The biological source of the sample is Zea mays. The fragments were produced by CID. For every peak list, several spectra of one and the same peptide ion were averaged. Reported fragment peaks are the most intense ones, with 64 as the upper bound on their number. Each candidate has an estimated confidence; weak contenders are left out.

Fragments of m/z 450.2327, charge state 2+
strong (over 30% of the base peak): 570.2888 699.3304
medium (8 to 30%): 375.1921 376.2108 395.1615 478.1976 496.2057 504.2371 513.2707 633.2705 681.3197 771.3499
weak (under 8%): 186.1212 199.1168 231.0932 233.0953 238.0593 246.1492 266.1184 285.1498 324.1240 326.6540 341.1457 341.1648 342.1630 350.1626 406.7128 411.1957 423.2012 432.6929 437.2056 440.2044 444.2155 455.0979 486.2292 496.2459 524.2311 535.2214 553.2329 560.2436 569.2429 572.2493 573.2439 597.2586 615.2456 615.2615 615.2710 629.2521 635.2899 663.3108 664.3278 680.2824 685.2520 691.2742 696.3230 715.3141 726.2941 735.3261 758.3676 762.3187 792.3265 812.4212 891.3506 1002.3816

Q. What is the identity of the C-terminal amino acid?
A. Lysine, symbol K.

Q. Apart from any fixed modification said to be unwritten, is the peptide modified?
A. No, nothing to report.

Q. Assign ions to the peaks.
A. 186.12 is y2-H2O | 266.12 is int(GHA) | 324.12 is int(EGH) | 341.16 is y7-H2O^2 | 350.16 is y7^2 | 376.21 is y4 | 395.16 is int(EGHA) | 406.71 is y8^2 | 437.21 is int(IEGH) | 496.25 is y5-NH3 | 513.27 is y5 | 524.23 is b5 | 570.29 is y6 | 681.32 is y7-H2O | 696.32 is b7 | 699.33 is y7 | 735.33 is b8-H2O | 812.42 is y8

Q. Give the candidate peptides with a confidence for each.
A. SIEGHATGK - 99%

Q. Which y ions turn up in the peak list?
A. y4, y5, y6, y7 and y8.

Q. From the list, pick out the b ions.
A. b5 and b7.

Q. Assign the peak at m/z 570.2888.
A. Ion y6 is the peak at m/z 570.2888: the last 6 residues (GHATGK), charge 1+.